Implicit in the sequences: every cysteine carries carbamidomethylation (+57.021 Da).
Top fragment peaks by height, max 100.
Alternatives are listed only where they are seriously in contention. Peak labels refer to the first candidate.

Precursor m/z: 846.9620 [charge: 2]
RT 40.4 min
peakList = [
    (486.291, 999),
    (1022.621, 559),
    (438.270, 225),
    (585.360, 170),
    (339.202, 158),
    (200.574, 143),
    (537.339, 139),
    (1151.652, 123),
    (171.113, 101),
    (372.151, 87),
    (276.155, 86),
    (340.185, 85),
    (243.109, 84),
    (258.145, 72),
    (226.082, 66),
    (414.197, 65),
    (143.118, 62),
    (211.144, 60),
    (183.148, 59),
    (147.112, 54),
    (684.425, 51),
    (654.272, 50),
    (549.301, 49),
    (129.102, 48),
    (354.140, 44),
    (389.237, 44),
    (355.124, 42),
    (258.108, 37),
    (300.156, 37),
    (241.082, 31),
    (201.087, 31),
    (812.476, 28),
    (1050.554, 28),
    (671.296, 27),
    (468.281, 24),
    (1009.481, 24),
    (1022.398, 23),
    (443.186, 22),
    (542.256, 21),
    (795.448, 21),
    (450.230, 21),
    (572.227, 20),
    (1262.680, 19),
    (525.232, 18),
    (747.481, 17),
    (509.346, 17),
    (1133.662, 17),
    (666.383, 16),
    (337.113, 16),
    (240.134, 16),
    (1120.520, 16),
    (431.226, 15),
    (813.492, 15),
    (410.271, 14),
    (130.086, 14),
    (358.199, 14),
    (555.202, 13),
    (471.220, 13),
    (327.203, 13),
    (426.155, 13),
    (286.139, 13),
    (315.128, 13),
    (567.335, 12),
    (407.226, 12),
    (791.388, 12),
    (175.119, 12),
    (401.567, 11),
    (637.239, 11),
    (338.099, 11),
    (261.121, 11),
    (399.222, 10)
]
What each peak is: 147.112 y1 +K, 276.155 y2 +E, 389.237 y3 +L, 486.291 y4 +P, 585.360 y5 +V, 684.425 y6 +V, 812.476 y7 +Q, 1022.621 y9 +PL, 1151.652 y10 +E, 171.113 b2 +VA, 300.156 b3 +E, 414.197 b4 +N, 542.256 b5 +Q, 671.296 b6 +E, 1009.481 b9 +PLQ, 129.102 y1-18, 130.086 y1-17, 258.145 y2-18, 468.281 y4-18, 795.448 y7-17, 1133.662 y10-18, 567.335 y10-18^2, 1262.680 y11-17, 525.232 b5-17, 654.272 b6-17, 143.118 a2, 183.148 int(PL-28), 201.087 int(AE), 211.144 int(PL), 243.109 int(NQ), 258.108 int(QE), 315.128 int(AEN), 327.203 int(QVV), 339.202 int(PLQ), 340.185 int(EPL), 354.140 int(ENQ-18), 372.151 int(ENQ), 438.270 int(PLQV), 443.186 int(AENQ), 537.339 int(PLQVV)
Best match: VAENQEPLQVVPLEK
Confidence: very high
Calculated monoisotopic mass: 1691.9094 Da
Mass error: +0.0 ppm
Bonds covered: 12 of 14
Neutral mass: 1691.909 Da

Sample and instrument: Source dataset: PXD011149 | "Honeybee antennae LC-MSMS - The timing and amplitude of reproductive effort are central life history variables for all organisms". Organism of origin: Apis mellifera. Protease: trypsin. Measured on Q Exactive.